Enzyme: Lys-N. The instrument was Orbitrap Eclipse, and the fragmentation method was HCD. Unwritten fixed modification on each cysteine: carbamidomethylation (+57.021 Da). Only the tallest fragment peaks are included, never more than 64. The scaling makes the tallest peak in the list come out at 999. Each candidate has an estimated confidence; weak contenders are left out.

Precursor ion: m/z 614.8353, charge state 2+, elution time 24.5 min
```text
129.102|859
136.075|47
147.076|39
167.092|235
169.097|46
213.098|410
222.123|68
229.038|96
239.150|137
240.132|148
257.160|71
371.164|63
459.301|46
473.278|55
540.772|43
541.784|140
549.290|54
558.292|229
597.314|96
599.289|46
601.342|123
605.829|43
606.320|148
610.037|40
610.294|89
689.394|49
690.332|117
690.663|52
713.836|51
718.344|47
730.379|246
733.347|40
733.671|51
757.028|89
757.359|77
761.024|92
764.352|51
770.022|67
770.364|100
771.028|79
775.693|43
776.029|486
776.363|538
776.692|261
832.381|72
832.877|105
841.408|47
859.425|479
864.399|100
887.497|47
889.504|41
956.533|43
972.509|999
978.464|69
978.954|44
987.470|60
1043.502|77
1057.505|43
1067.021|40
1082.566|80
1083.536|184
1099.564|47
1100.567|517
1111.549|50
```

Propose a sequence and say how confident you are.
KQLEEQNARL
Match confidence: 99%

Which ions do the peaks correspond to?
y4 (473.278), y5 (601.342), y6 (730.379), y7 (859.425), y8 (972.509), y9 (1100.567), b2 (257.160), b9^2 (549.290), y7-18 (841.408), y9-18 (1082.566), y9-17 (1083.536), y9-18^2 (541.784), b2-18 (239.150), b2-17 (240.132), b9-17^2 (540.772), p-18^2 (605.829), p-17^2 (606.320)